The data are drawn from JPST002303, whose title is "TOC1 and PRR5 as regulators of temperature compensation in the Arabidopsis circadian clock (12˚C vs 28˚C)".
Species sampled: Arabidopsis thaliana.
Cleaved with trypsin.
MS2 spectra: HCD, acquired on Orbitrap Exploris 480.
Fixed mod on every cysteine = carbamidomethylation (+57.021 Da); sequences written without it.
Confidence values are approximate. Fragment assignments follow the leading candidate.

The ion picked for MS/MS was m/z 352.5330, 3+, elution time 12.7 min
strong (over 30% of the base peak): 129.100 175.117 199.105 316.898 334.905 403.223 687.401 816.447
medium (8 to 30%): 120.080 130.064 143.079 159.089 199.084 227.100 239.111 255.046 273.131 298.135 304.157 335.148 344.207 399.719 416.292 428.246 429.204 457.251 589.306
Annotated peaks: 175.117 y1+ +R; 416.292 y3+ +KL; 687.401 y6+ +AAE; 344.207 y6++; 816.447 y7+ +E; 457.251 y8++ +P; 143.079 b2+ +AA; 399.719 y7-H2O++; 298.135 int(APE)
First choice: AAPEAAEKLR [99%]
Precursor mass error: +0.1 ppm; Matched intensity: 30%; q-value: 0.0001; Neutral mass: 1054.577 Da